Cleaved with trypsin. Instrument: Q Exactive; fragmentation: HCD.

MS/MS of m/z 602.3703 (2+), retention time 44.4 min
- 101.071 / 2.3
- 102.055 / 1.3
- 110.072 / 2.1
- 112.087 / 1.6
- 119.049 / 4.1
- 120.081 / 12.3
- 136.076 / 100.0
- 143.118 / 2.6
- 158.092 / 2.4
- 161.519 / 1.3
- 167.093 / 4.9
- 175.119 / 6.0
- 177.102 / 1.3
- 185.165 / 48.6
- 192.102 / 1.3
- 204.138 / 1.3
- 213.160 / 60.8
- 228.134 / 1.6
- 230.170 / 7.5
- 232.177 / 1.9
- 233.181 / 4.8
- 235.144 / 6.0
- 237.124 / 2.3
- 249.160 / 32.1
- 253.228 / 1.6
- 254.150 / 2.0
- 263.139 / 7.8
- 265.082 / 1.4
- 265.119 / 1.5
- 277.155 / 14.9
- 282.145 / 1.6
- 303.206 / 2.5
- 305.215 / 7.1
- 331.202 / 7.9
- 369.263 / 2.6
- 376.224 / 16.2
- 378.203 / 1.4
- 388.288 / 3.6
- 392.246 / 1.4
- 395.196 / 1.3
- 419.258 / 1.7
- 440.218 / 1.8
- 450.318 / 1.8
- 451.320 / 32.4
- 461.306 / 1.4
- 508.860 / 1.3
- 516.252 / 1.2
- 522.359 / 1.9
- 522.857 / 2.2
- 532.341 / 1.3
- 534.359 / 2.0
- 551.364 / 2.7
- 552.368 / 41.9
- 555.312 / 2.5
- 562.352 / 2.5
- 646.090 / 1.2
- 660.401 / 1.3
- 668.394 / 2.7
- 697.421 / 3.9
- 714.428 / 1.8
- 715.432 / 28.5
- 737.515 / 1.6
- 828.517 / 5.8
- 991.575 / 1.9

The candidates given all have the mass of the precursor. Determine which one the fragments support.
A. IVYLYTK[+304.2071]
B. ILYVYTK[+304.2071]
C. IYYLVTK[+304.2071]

Choice A (IVYLYTK[+304.2071]). b and y ions matched: 7 for A, 3 for B and 4 for C.

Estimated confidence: confident, 98%
Assigned peaks: 136.076 = immonium Y, 213.160 = b2, 185.165 = a2, 552.368 = y2, 451.320 = y1, 249.160 = int(YL-CO), 715.432 = y3, 376.224 = b3, 277.155 = int(YL), 263.139 = int(VY), 305.215 = tag ion, 235.144 = int(VY-CO), 828.517 = y4, 697.421 = y3-H2O, 237.124 = int(YT-CO), 534.359 = y2-H2O, 991.575 = y5, 440.218 = int(YLY), 265.119 = int(YT), 378.203 = int(LYT)